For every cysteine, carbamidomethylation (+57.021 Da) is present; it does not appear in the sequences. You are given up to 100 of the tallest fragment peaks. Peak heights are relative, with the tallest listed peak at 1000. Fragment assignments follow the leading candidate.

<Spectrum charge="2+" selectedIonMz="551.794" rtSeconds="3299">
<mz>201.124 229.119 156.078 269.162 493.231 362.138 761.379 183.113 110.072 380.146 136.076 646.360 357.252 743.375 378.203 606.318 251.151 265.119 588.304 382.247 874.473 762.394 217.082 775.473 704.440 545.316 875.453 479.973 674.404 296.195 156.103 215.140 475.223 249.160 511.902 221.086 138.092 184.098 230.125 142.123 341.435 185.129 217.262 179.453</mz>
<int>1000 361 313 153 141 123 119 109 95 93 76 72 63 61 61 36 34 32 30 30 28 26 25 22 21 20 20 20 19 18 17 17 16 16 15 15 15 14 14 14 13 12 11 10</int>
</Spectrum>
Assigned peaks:
* 156.078 = y1 +H
* 269.162 = y2 +L
* 382.247 = y3 +L
* 545.316 = y4 +Y
* 646.360 = y5 +T
* 874.473 = y7 +ID
* 229.119 = b2 +DL
* 251.151 = y2-H2O
* 743.375 = y6-H2O
* 201.124 = a2
* 217.082 = DT internal
* 265.119 = TY internal
* 362.138 = DTY-H2O internal
* 378.203 = TYL internal
* 380.146 = DTY internal
* 493.231 = IDTY internal
* 110.072 = immonium H
* 136.076 = immonium Y
* 230.125 = b2 M+1
Assignment: DLIDTYLLH
Est. probability: 0.99
PTMs: none
Molecular formula: C51H79N11O16
Calculated monoisotopic mass: 1101.5706 Da
Backbone bonds with an ion: 6 of 8
Organism: Homo sapiens
Observed mass: 1101.573 Da

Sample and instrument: This sample is of Homo sapiens origin. Peptides were fragmented with HCD.